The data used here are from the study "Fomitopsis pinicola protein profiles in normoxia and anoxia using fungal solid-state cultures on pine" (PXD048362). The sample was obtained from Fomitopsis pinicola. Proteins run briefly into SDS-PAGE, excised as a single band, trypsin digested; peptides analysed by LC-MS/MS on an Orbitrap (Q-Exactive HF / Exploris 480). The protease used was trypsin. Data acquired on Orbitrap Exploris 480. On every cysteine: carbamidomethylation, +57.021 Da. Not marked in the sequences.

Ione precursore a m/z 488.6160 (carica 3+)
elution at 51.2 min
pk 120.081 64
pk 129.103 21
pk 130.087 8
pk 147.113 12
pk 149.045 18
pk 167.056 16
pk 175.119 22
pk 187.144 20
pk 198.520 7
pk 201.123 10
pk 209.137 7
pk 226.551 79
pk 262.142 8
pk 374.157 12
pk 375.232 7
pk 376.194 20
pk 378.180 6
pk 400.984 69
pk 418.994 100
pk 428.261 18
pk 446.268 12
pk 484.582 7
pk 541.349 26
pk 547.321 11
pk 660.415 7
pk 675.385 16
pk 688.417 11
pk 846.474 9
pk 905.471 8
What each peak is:
| m/z | ion |
|---|---|
| 120.081 | immonium F |
| 541.349 | b5 |
| 175.119 | y1 |
| 428.261 | b4 |
| 675.385 | y7 |
| 446.268 | y4 |
| 688.417 | b6 |
| 547.321 | y5 |
| 846.474 | b8 |
| 905.471 | y9-H2O |
| 375.232 | y3 |
Likeliest peptide: RGTLLFTGATASLR, near certain, 99%
Chemical formula: C64H110N20O19; Calculated mass: 1462.8256 Da; Error: +0.4 ppm